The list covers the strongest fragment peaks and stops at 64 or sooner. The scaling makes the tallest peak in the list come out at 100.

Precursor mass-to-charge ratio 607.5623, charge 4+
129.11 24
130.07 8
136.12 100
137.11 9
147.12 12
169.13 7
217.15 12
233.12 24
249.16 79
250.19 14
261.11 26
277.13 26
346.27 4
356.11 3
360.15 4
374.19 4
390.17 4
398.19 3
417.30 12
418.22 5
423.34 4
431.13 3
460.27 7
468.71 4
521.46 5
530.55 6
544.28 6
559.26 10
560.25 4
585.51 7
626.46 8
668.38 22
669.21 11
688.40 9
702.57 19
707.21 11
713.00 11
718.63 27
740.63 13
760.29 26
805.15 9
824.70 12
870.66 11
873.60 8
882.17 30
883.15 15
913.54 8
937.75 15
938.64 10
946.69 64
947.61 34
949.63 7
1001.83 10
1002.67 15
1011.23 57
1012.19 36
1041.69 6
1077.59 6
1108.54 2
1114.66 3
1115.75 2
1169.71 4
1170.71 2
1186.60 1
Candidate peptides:
- KAMEVEMEDLHLQIDDIAKAK	highly likely
Chemical formula: C104H175N27O35S2; Precursor error: +0.6 ppm; Matched intensity: 18%; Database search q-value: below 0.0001; From protein: Unconventional myosin-XVIIIa (Myo18a, Q9JMH9); Protein's organism: Mus musculus; Precursor neutral mass: 2426.220 Da; Order not shown by the fragments: K1-E4, D9-L10, H11-Q13, K19-A20
Fragment ions: 129.11 is y_1-H2O | 147.12 is y_1 | 346.27 is y_3 | 417.30 is y_4 | 460.27 is b_4 | 530.55 is y_5 | 559.26 is b_5 | 560.25 is b_5 isotope | 626.46 is y_11++ | 688.40 is b_6 | 740.63 is y_13++ | 760.29 is y_7 | 805.15 is y_14++ | 870.66 is y_15++ | 873.60 is y_8 | 949.63 is b_16++ | 1041.69 is b_18++

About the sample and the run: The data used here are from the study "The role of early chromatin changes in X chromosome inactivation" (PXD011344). The analysed material came from Mus musculus. Cleaved with trypsin. The instrument in this experiment was Orbitrap Fusion; ions were fragmented by HCD. The fragment scans are low resolution (about ±0.5 m/z).